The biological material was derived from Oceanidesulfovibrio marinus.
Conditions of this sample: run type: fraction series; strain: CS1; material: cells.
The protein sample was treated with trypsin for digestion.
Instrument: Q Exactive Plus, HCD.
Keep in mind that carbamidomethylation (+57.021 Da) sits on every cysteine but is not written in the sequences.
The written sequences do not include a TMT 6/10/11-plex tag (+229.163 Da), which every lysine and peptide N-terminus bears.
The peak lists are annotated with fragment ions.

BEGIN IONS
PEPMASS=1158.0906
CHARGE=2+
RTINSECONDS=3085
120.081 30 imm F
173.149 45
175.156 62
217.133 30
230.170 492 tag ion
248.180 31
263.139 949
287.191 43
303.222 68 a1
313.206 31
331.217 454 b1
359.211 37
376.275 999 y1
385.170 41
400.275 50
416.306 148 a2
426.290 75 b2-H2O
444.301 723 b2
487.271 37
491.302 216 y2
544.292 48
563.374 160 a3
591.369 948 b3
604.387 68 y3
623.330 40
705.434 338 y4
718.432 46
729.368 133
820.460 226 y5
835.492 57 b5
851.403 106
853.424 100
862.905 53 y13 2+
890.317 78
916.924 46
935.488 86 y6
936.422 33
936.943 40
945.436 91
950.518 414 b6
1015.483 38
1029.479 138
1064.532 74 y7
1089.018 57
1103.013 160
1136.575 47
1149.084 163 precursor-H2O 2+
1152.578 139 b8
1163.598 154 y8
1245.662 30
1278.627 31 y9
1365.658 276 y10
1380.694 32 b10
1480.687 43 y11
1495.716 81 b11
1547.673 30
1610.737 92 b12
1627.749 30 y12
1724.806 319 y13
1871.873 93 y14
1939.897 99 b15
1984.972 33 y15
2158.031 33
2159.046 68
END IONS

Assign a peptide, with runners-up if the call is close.
TIFPFDSDVEDDTIDK
Estimated confidence: 99%

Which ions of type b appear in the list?
b1, b2, b3, b5, b6, b8, b10, b11, b12 and b15.

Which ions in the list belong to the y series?
y1, y2, y3, y4, y5, y6, y7, y8, y9, y10, y11, y12, y13, y14 and y15.

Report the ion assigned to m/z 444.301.
Peak at m/z 444.301, assigned b2: the first 2 residues (TI), charge 1+.